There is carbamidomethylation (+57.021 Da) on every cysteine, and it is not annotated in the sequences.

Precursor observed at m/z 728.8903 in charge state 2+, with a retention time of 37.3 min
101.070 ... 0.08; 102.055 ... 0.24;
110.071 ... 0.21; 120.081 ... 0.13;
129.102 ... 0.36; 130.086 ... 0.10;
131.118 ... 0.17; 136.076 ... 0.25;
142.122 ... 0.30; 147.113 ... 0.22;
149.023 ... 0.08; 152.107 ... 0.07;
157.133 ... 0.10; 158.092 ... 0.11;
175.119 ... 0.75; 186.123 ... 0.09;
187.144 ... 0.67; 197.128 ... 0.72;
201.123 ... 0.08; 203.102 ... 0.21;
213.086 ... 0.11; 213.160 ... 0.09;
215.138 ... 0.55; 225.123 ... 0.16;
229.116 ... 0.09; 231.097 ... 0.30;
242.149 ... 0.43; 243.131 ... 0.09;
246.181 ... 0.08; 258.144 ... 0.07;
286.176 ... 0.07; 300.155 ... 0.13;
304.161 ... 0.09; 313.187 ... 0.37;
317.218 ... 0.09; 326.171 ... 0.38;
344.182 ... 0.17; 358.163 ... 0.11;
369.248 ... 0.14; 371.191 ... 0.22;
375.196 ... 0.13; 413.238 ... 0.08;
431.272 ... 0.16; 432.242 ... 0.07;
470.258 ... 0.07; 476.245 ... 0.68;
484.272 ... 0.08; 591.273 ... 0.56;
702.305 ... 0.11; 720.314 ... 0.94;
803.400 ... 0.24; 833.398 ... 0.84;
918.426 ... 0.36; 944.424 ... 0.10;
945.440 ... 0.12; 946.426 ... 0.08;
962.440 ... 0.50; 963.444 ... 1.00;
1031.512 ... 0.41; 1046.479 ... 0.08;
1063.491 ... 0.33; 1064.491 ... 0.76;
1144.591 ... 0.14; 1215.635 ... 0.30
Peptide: LQAIIDQEDKQR
Est. probability: 99%
Mods: none; Chemical formula: C61H105N19O22; Precursor error: -1.4 ppm; Explained intensity: 23%; Bond coverage: 7 of 11; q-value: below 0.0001; From protein: Ribosome biogenesis regulatory protein (A0A5K4F957); Position in protein: 441-452; Species: Schistosoma mansoni; Precursor neutral mass: 1455.766 Da; Order not fixed by the main ion series: L1-Q2, Q7-D9, K10-Q11
Annotation:
ion	m/z
y1+	175.12
b2+	242.15
y8+	1031.51
b3+	313.19
y7+	918.43
y10+	1215.64
immonium E	102.06
y6+	803.40
b2-NH3+	225.12
y3+	431.27
y9+	1144.59
y1-NH3+	158.09
immonium Q	101.07
internal AIID	413.24
internal IIDQ	470.26

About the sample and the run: The biological material was derived from Schistosoma mansoni. Conditions of this sample: material: male posterior third (back end); time: adult, 45 days after mouse infection; sex: male. Digest: trypsin.